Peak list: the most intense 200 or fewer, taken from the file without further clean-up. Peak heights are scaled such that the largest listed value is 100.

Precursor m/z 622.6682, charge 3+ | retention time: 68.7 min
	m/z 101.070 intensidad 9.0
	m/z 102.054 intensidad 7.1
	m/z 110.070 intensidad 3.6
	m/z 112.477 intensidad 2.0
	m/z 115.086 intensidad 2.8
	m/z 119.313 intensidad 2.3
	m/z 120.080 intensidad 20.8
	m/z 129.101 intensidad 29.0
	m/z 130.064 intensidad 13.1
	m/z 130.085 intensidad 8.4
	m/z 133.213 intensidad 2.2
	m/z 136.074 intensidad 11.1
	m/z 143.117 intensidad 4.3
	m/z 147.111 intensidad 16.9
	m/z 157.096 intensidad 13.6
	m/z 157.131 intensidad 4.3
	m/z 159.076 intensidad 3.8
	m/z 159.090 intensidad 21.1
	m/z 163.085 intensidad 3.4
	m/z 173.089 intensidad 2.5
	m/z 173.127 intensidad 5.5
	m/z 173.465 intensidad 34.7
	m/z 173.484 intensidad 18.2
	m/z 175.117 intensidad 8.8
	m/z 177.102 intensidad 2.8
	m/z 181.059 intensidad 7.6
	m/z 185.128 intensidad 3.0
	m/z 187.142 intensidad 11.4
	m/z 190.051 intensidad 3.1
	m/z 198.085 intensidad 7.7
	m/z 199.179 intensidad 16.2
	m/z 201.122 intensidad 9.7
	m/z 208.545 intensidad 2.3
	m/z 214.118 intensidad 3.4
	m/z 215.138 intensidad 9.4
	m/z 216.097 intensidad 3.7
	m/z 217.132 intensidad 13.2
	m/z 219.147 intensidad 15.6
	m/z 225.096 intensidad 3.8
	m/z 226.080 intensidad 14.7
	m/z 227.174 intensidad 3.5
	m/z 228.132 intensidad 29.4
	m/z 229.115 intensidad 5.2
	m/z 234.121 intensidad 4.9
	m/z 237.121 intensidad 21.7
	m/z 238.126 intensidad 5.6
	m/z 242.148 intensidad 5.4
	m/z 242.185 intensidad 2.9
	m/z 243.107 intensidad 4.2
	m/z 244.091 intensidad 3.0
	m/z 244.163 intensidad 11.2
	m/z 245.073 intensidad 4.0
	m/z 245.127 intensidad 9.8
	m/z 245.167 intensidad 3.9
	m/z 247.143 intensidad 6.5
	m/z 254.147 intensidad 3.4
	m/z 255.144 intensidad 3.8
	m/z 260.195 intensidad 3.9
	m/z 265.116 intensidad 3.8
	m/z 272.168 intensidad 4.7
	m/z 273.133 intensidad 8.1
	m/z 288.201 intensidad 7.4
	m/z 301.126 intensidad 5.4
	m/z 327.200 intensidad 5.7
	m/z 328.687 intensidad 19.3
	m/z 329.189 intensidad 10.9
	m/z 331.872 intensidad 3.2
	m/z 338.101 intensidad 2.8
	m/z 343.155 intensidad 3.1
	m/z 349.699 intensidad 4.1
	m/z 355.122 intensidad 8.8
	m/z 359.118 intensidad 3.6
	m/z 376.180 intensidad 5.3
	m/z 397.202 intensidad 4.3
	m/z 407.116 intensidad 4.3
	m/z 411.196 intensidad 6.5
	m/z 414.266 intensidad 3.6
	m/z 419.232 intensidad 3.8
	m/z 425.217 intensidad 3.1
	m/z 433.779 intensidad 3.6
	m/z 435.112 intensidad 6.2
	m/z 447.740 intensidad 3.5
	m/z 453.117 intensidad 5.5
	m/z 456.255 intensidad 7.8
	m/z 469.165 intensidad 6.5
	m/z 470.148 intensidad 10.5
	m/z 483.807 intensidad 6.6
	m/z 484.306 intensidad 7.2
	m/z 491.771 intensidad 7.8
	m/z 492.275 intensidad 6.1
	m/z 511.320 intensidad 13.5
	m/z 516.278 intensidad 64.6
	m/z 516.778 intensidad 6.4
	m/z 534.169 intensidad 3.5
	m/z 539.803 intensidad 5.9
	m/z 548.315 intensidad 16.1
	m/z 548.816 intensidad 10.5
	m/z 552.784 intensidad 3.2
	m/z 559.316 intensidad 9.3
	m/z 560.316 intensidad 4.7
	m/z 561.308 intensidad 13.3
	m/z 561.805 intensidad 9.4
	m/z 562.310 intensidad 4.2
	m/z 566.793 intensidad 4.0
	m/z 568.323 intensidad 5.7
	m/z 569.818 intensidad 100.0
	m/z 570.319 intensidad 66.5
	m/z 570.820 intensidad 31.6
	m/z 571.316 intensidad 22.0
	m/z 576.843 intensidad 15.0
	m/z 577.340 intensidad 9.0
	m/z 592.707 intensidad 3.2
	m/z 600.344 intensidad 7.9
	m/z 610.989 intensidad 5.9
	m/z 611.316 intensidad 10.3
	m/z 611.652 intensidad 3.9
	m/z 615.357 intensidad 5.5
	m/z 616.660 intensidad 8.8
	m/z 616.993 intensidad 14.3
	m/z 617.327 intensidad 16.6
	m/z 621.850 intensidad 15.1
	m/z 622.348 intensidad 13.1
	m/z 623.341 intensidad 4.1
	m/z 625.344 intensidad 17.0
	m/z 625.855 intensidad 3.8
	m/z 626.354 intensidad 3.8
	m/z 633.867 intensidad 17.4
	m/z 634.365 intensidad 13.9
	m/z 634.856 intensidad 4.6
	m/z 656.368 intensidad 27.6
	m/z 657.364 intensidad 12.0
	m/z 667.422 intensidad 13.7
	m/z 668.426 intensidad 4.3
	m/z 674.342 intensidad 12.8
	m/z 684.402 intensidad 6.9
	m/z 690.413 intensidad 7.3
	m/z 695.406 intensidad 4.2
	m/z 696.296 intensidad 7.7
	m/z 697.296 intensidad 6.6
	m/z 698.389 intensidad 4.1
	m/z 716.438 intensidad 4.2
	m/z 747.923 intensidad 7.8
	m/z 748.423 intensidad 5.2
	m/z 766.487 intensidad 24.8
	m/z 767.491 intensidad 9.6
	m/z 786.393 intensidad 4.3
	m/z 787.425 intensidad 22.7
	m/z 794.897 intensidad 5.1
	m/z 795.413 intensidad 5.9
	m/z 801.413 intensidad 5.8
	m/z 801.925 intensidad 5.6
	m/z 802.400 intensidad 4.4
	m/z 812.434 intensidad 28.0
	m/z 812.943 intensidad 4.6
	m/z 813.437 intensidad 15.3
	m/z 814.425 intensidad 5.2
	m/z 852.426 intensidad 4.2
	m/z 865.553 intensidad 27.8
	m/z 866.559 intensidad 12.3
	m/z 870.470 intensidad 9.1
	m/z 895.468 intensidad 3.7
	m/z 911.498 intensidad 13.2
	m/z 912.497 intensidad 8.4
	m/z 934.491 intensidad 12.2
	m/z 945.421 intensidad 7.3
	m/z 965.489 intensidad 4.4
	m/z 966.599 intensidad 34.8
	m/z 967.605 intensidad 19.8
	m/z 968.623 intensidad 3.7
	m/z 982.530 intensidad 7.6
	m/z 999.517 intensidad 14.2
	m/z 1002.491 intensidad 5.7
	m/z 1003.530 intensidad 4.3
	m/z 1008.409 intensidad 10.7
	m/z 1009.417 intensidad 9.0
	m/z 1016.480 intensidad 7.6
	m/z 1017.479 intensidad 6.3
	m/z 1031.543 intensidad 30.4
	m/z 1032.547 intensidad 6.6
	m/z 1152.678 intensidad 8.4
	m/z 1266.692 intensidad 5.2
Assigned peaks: [(147.111, "y1+ +K"), (260.195, "y2+ +L"), (414.266, "y4+ +PG"), (511.320, "y5+ +P"), (667.422, "y6+ +R"), (766.487, "y7+ +V"), (865.553, "y8+ +V"), (966.599, "y9+ +T"), (483.807, "y9++"), (1152.678, "y10+ +W"), (576.843, "y10++"), (633.867, "y11++ +N"), (690.413, "y12++ +I"), (747.923, "y13++ +D"), (812.434, "y14++ +E"), (243.107, "b2+ +QN"), (129.101, "y1-H2O+"), (130.085, "y1-NH3+"), (242.185, "y2-H2O+"), (568.323, "y10-NH3++"), (625.344, "y11-NH3++"), (225.096, "b2-H2O+"), (226.080, "b2-NH3+"), (355.122, "b3-NH3+"), (469.165, "b4-H2O+"), (470.148, "b4-NH3+"), (696.296, "b6-H2O+"), (794.897, "b14-H2O++"), (101.070, "a1+"), (616.660, "precursor-H2O+++"), (616.993, "precursor-NH3+++"), (359.118, "int NED"), (102.054, "imm E"), (159.090, "imm W"), (484.306, "y9++ M+1"), (577.340, "y10++ M+1"), (617.327, "precursor-NH3+++ M+1"), (634.365, "y11++ M+1"), (668.426, "y6+ M+1"), (697.296, "b6-H2O+ M+1"), (748.423, "y13++ M+1"), (767.491, "y7+ M+1"), (812.943, "y14++ M+1"), (866.559, "y8+ M+1"), (967.605, "y9+ M+1")]
Peptide: QNEDINWTVVRPPGLK (0.99)
PTMs: none; Formula: C83H132N24O25; Calculated mass: 1864.9795 Da; Share of listed intensity explained: 29%; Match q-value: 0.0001; Source protein: Flavin reductase (NADPH)-like protein (ROHU_023382, A0A498MS32); Measured neutral mass: 1864.983 Da; Order not shown by the fragments: Q1-N2, P13-G14

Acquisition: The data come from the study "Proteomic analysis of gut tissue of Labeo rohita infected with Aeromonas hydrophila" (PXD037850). The analysed material came from Labeo rohita. Conditions of this sample: material: intestine tissue; treatment: vehicle (PBS injection); time: 48 hours post infection. The protease used was trypsin. Mass spectrometer: Orbitrap Fusion. Fragmentation method: HCD.